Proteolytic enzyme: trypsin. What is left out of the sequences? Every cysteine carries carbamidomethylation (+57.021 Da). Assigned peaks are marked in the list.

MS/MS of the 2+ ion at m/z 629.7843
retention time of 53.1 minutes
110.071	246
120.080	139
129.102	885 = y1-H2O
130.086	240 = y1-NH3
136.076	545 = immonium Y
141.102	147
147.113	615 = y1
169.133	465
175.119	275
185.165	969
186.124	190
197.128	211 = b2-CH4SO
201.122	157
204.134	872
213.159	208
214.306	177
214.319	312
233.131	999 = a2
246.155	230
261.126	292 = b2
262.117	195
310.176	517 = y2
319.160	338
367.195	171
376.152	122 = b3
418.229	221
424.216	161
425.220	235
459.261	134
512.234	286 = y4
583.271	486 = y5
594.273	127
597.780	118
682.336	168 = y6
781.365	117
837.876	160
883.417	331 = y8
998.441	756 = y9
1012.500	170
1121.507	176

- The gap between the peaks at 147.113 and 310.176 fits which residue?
  Here the gap is 163.063, a match for tyrosine (Y) with its residue mass of 163.063.

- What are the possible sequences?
  M[+15.9949]LDSNVASDYK (99%)

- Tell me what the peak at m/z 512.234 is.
  The peak at m/z 512.234 is y4: the last 4 residues (SDYK), charge 1+.

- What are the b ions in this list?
  b2 and b3.

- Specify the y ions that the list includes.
  y1, y2, y4, y5, y6, y8 and y9.